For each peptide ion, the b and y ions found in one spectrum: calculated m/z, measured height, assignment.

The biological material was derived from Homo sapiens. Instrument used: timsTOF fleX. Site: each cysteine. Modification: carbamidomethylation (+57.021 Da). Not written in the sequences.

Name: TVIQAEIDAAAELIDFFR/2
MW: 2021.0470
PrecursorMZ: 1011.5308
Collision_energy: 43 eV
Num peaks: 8
870.4567 47 b8
939.4935 28 y7
941.4938 42 b9
1010.5306 100 y8
1012.5309 95 b10
1081.5676 54 y9
1083.5681 26 b11
1152.6047 39 y10

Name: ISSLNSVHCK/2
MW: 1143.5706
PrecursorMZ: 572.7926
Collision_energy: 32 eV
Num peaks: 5
744.3458 35 y6
857.4298 14 y7
944.4619 100 y8
998.4724 14 b9
1031.4939 57 y9

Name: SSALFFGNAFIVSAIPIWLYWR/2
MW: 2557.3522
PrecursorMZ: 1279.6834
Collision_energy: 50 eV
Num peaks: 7
823.4250 36 y5
824.3937 41 b8
895.4308 18 b9
1033.5618 75 y7
1042.4993 45 b10
1155.5834 82 b11
1217.6830 100 y9

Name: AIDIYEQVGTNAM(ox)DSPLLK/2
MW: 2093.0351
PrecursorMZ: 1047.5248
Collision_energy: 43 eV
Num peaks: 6
705.3454 36 b6
890.4652 55 y8
932.4724 100 b8
989.4938 18 b9
1004.5081 29 y9
1162.5773 18 y11

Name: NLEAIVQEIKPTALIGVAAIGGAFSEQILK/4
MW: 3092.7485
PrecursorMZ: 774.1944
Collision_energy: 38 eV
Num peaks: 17
717.4141 14 y6
768.4250 20 b7
864.4825 12 y7
895.5247 13 b17^2
897.4677 6 b8
931.0433 9 b18^2
935.5197 9 y8
966.5618 6 b19^2
992.5411 49 y9
1010.5517 22 b9
1049.5626 100 y10
1051.6146 16 b21^2
1138.6466 10 b10
1162.6466 10 y11
1163.6727 16 y23^2
1235.6995 12 b11
1304.7208 5 y13